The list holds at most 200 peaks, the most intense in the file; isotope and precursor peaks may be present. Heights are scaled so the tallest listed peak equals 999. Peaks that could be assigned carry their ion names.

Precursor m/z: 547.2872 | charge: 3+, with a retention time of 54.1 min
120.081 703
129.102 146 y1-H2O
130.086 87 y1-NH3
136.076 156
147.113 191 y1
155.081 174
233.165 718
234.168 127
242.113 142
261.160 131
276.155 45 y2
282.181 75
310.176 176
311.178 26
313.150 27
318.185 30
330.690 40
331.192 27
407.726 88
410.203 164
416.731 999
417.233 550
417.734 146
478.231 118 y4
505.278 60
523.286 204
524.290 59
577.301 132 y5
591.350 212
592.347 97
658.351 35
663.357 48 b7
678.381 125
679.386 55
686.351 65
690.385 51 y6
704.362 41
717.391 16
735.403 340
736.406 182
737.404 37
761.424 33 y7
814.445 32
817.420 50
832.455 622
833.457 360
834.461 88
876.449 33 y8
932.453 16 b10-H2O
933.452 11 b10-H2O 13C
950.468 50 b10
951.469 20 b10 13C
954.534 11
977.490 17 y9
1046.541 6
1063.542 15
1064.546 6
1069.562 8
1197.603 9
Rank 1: GLGHQVATDALVAMEK, 90%
Precursor error: -0.1 ppm
Backbone bonds with an ion: 8 of 15
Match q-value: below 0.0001
Organism: Mus musculus
Order not fixed by the main ion series: G1-A7, A13-M14

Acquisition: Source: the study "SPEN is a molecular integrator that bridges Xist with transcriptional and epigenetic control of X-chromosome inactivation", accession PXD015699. The origin of the sample is Mus musculus. Recorded for this sample: material: nuclear extract; extract: GFP-trap immunoprecipitate. Digestion protease: trypsin. For these measurements the instrument was Q Exactive HF-X and fragmentation was done by HCD.